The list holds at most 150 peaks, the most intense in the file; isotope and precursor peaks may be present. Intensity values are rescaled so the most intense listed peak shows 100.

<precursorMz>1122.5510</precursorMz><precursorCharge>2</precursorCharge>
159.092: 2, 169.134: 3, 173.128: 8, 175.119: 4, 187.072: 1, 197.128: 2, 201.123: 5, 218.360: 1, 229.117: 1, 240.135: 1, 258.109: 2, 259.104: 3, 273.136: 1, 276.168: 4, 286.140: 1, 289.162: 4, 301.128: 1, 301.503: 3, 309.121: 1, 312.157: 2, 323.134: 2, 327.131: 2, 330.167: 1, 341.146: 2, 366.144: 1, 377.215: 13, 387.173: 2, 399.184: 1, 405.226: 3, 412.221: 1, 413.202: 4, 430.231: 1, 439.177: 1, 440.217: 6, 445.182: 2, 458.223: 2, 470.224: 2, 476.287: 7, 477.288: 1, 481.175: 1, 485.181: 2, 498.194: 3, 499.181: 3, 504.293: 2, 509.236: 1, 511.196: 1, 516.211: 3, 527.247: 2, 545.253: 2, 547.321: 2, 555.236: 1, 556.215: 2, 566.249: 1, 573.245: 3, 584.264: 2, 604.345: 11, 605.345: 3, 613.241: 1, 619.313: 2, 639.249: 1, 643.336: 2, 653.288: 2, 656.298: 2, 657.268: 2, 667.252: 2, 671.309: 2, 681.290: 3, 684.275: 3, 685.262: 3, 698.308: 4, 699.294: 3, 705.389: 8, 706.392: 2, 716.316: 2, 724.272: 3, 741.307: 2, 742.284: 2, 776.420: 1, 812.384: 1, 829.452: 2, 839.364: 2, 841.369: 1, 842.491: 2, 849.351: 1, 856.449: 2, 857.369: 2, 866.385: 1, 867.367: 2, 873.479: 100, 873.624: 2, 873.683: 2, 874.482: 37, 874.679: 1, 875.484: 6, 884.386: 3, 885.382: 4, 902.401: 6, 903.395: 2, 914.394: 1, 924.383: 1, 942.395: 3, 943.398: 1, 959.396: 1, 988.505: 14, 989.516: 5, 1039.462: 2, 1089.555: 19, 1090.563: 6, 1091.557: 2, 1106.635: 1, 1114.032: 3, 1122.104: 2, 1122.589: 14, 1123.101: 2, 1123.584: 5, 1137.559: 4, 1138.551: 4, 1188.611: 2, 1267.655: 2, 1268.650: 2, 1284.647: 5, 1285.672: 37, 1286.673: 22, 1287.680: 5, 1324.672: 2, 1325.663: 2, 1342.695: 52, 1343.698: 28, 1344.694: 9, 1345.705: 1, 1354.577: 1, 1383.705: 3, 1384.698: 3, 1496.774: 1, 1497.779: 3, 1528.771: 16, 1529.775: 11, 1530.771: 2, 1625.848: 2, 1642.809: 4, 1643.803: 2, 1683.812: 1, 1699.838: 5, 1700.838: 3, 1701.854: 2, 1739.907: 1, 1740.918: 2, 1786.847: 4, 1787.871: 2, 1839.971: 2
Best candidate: TVEGASGNWGPVTDPATGAVTTR
Posterior probability: 0.99
Modified residues: none; Monoisotopic mass: 2243.0818 Da; Intensity explained: 77%; Backbone bonds with an ion: 20 of 22; From protein: methylmalonate-semialdehyde dehydrogenase (CoA acylating) (mmsA, A0ABY6I621); Species: Streptomyces peucetius; Observed mass: 2243.087 Da
Fragment matches:
- 159.092: Imm-W
- 169.134: int PV-CO
- 173.128: a2+
- 175.119: y1+
- 187.072: int EG
- 197.128: int PV
- 201.123: b2+
- 229.117: int VE
- 258.109: int EGA
- 259.104: int SGN
- 273.136: int NW-CO
- 276.168: y2+
- 286.140: int VEG
- 301.128: int NW
- 312.157: b3-H2O+
- 330.167: b3+
- 377.215: y3+
- 413.202: int PVTD
- 430.231: a5+
- 440.217: b5-H2O+
- 445.182: int SGNW
- 458.223: b5+
- 476.287: y4+
- 477.288: y4+ 13C
- 527.247: b6-H2O+
- 545.253: b6+
- 547.321: y5+
- 584.264: b7-H2O+
- 604.345: y6+
- 605.345: y6+ 13C
- 643.336: y13++
- 698.308: b8-H2O+
- 699.294: b8-NH3+
- 705.389: y7+
- 706.392: y7+ 13C
- 716.316: b8+
- 776.420: y8+
- 856.449: y9-NH3+
- 873.479: y9+
- 874.482: y9+ 13C
- 875.484: y9+ 13C2
- 884.386: b9-H2O+
- 885.382: b9-NH3+
- 902.401: b9+
- 942.395: b10-NH3+
- 943.398: b10-NH3+ 13C
- 988.505: y10+
- 989.516: y10+ 13C
- 1039.462: b11-NH3+
- 1089.555: y11+
- 1090.563: y11+ 13C
- 1091.557: y11+ 13C2
- 1114.032: precursor-NH3++
- 1188.611: y12+
- 1267.655: y13-H2O+
- 1268.650: y13-H2O+ 13C
- 1285.672: y13+
- 1286.673: y13+ 13C
- 1287.680: y13+ 13C2
- 1324.672: y14-H2O+
- 1342.695: y14+
- 1343.698: y14+ 13C
- 1344.694: y14+ 13C2
- 1345.705: y14+ 13C3
- 1354.577: b14-NH3+
- 1528.771: y15+
- 1529.775: y15+ 13C
- 1530.771: y15+ 13C2
- 1642.809: y16+
- 1643.803: y16+ 13C
- 1699.838: y17+
- 1700.838: y17+ 13C
- 1701.854: y17+ 13C2
- 1786.847: y18+

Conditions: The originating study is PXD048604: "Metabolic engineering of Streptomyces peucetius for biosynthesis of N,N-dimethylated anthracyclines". The sample was obtained from Streptomyces peucetius subsp. caesius. Enzyme: trypsin. MS instrument: Q Exactive HF | fragmentation: HCD.